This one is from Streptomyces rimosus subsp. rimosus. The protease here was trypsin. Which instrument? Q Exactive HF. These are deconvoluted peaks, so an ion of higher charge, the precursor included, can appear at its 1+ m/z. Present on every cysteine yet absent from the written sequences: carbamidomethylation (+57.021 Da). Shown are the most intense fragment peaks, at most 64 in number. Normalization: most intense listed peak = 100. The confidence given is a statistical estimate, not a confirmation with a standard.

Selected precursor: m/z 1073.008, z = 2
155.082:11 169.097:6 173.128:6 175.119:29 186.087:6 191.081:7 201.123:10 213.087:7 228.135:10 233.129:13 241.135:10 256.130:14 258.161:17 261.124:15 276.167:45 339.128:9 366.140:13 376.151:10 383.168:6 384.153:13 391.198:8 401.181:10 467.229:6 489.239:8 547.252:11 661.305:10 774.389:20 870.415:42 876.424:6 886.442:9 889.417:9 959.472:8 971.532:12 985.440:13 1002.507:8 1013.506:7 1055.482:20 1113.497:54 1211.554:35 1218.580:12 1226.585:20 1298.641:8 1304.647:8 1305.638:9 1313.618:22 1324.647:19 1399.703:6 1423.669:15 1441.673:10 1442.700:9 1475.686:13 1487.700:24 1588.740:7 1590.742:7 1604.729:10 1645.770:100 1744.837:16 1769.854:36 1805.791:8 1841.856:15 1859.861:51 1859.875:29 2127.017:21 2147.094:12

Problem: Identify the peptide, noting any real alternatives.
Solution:
1) WVPGTYQSLGADGFGFADTR [0.99]

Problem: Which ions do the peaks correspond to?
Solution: y1 at 175.119, PGT internal at 256.130, a2 at 258.161, y2 at 276.167, y3 at 391.198, PGTYQ internal at 547.252, y8 at 870.415, y9 at 985.440, y11 at 1113.497, y12 at 1226.585, y13 at 1313.618, y14-H2O at 1423.669, y14 at 1441.673, y15 at 1604.729, y18-H2O at 1841.856, y18 at 1859.861

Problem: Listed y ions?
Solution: y1, y2, y3, y8, y9, y11, y12, y13, y14, y15 and y18.

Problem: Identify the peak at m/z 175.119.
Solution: That peak, m/z 175.119, is y1: the last residue (R), charge 1+.